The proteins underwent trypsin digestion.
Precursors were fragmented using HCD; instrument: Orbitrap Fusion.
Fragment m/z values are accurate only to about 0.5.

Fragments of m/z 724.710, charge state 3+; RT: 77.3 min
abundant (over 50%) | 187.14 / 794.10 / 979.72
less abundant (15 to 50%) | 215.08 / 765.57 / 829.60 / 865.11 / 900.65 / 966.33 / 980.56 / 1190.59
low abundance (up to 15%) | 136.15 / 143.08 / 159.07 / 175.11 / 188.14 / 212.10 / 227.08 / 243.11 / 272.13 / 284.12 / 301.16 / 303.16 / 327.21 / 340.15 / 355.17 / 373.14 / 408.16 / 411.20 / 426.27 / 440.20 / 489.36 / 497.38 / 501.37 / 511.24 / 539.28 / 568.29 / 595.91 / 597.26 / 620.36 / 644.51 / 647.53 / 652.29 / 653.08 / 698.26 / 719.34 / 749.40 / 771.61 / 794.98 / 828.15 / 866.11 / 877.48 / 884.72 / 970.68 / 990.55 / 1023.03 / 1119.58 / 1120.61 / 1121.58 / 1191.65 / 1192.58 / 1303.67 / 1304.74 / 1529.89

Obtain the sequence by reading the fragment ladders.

A precursor at m/z 724.710 with charge 3+ means a neutral mass of 2171.108 Da.

The y ions, taken from the C-terminus, build up from water plus a proton (19.018):
y1 175.11: +156.09 = R
y2 303.16: +128.05 = K/Q
y3 489.36: +186.20 = W
y4 620.36: +131.00 = M
y5 749.40: +129.04 = E
y6 877.48: +128.08 = K/Q
y7 990.55: +113.07 = L/I
y8 1119.58: +129.03 = E
y9 1190.59: +71.01 = A
y10 1303.67: +113.08 = L/I
y12 1529.89: +226.22 = possibly E + P, or L/I + L/I
Spacing between the final y ion and MH+: 642.23 = residues not identified by this step

b fragments, read from the N-terminus, starting with one proton (1.007):
b2 215.08: +214.07 = possibly D + V, or L/I + T
b3 272.13: +57.05 = G
b4 373.14: +101.01 = T

Given the precursor mass, the b ion at 373.14 and the y ion at 1529.89 break bonds that are 270.09 apart: possibly N + R

These singly charged ions give only part of the sequence: <gap 214.07>GT<gap 270.09><gap 226.22>LAEL(K/Q)EMW(K/Q)R. Leu and Ile weigh the same, so both are written L.

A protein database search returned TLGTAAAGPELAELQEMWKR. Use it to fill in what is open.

Gap 214.07 -> TL (214.132)
Gap 270.09 -> AAAG (270.133)
Gap 226.22 -> PE (226.095)
Whole peptide: calculated 2171.104 Da, measured 2171.108.

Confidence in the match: 0.99
Fragment ions:
- 159.07: imm. W
- 175.11: y1
- 187.14: a2
- 215.08: b2
- 272.13: b3
- 303.16: y2
- 355.17: b4-H2O
- 373.14: b4
- 489.36: y3
- 497.38: b6-H2O
- 568.29: b7-H2O
- 595.91: y9 2+
- 620.36: y4
- 647.53: y18-H2O 3+
- 652.29: y10 2+
- 749.40: y5
- 765.57: y12 2+
- 794.10: y13 2+
- 829.60: y14 2+
- 865.11: y15 2+
- 877.48: y6
- 900.65: y16 2+
- 970.68: y18-H2O 2+
- 979.72: y18 2+
- 990.55: y7
- 1119.58: y8
- 1120.61: y8 isotope
- 1190.59: y9
- 1191.65: y9 isotope
- 1303.67: y10
- 1304.74: y10 isotope
- 1529.89: y12